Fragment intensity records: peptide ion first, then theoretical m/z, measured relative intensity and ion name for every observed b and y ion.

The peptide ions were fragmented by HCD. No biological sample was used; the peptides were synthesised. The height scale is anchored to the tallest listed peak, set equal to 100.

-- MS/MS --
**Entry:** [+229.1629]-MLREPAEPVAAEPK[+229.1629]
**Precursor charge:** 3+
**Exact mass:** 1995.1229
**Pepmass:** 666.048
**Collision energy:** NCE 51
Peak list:
473.3285; 100% y2
361.2107; 71% b1
376.2757; 65% y1
474.2948; 32% b2
315.7016; 28% b3²⁺
577.3155; 22% b8²⁺
630.3959; 14% b3
428.7492; 12% b5²⁺
528.7891; 12% b7²⁺
1056.5709; 10% b7
380.2229; 8% b4²⁺
673.4082; 8% y4
464.2678; 7% b6²⁺
626.8497; 6% b9²⁺
759.4385; 6% b4
927.5283; 5% b6

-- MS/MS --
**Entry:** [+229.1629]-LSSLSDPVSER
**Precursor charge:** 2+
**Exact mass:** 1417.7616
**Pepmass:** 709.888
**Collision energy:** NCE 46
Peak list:
587.3148; 100% y5
175.1190; 66% y1
832.4614; 31% b6
517.3184; 30% b3
343.2543; 26% b1
430.2863; 19% b2
630.4024; 10% b4
391.1936; 8% y3
304.1616; 7% y2
717.4344; 7% b5
395.1905; 4% y7²⁺
490.2620; 3% y4

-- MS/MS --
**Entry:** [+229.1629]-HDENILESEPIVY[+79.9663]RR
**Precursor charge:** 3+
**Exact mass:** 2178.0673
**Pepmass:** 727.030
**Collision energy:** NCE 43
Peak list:
725.3416; 100% b4
363.1744; 80% b4²⁺
175.1190; 45% y1
442.2311; 33% y6²⁺
838.4257; 33% b5
482.2561; 23% b2
611.2986; 23% b3
883.4550; 19% y6
419.7165; 18% b5²⁺
673.3181; 16% y4
367.2291; 14% b1
306.1530; 13% b3²⁺
697.3435; 9% b10²⁺
786.4022; 9% y5
951.5097; 8% b6
574.2497; 6% y3
241.6317; 5% b2²⁺
1080.5522; 5% b7
1296.6270; 5% b9
331.2201; 4% y2

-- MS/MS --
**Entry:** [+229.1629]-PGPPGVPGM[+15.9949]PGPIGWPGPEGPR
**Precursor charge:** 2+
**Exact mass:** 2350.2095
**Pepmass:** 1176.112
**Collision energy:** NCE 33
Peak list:
734.4398; 100% b6
384.2444; 42% b2
709.3628; 38% y7
329.1932; 33% y3
635.3714; 25% b5
1316.6746; 17% y13
1035.5494; 12% b9
481.2972; 8% b3
984.4935; 8% y20²⁺
1617.7842; 8% y16
555.2885; 4% y5
888.5141; 4% b8

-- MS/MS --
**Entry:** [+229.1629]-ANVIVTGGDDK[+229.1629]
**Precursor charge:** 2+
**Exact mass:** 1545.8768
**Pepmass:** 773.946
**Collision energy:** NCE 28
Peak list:
376.2757; 100% y1
627.4027; 72% b4
491.3027; 64% y2
514.3187; 64% b3
726.4711; 64% b5
821.4202; 62% y6
920.4886; 55% y7
1056.5887; 52% b9
720.3726; 44% y5
1171.6156; 44% b10
1033.5728; 38% y8
301.2073; 35% b1
415.2502; 27% b2
827.5188; 25% b6
1246.6841; 19% y10
1132.6411; 11% y9
663.3511; 8% y4
884.5403; 8% b7
606.3297; 7% y3

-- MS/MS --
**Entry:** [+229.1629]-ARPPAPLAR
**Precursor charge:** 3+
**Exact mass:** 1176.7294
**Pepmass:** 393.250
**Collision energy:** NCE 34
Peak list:
456.2929; 100% y4
175.1190; 84% y1
466.7976; 55% b7²⁺
361.7292; 44% b5²⁺
502.3161; 33% b8²⁺
361.2214; 29% y7²⁺
721.4355; 28% y7
457.3084; 27% b2
229.1579; 26% b2²⁺
228.6501; 23% y4²⁺
624.3828; 22% y6
410.2556; 17% b6²⁺
527.3300; 17% y5
439.2720; 14% y8²⁺
722.4510; 13% b5
359.2401; 12% y3
246.1561; 6% y2
301.2073; 6% b1
312.6950; 5% y6²⁺

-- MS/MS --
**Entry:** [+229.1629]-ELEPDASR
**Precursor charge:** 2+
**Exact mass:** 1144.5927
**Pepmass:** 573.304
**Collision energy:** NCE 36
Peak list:
333.1881; 100% y3
601.3395; 78% b3
813.4192; 77% b5
545.2678; 48% y5
175.1190; 34% y1
359.2128; 30% b1
787.3945; 20% y7
472.2969; 19% b2
884.4563; 14% b6
971.4883; 10% b7
674.3104; 5% y6
262.1510; 4% y2
448.2150; 1% y4

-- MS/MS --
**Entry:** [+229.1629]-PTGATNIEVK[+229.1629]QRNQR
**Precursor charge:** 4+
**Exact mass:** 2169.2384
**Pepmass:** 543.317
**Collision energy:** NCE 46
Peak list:
485.2921; 100% b3
175.1190; 80% y1
556.3292; 79% b4
771.4199; 41% b6
657.3769; 32% b5
428.2707; 29% b2
417.2205; 19% y3
922.5186; 19% y14²⁺
579.3569; 17% y7²⁺
643.8782; 14% y8²⁺
386.5737; 13% y7³⁺
303.1775; 12% y2
871.9948; 12% y13²⁺
467.2826; 11% y9³⁺
884.5039; 9% b7
700.4202; 8% y9²⁺
757.4417; 8% y10²⁺
799.4693; 7% b11²⁺
807.9655; 6% y11²⁺
505.2969; 5% y10³⁺
623.3633; 5% b13³⁺
1013.5465; 5% b8
1112.6149; 5% b9
529.8226; 4% y6²⁺
843.4841; 4% y12²⁺
538.9794; 3% y11³⁺
327.2230; 2% b1

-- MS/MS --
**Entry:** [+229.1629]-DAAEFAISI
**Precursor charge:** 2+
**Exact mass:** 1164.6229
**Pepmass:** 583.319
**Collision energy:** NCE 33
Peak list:
834.4195; 100% b6
763.3824; 47% b5
616.3140; 46% b4
219.1339; 39% y2
947.5035; 16% b7
132.1019; 7% y1
487.2714; 6% b3
332.2180; 2% y3
416.2343; 2% b2
1034.5356; 2% b8
345.1971; 1% b1

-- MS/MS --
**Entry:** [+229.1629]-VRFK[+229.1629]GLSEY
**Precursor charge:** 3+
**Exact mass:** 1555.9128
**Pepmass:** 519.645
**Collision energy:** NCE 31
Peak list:
182.0812; 100% y1
688.4268; 91% b8²⁺
243.1735; 29% b2²⁺
623.9055; 29% b7²⁺
580.3894; 21% b6²⁺
925.5192; 15% y6
311.1237; 12% y2
398.1558; 12% y3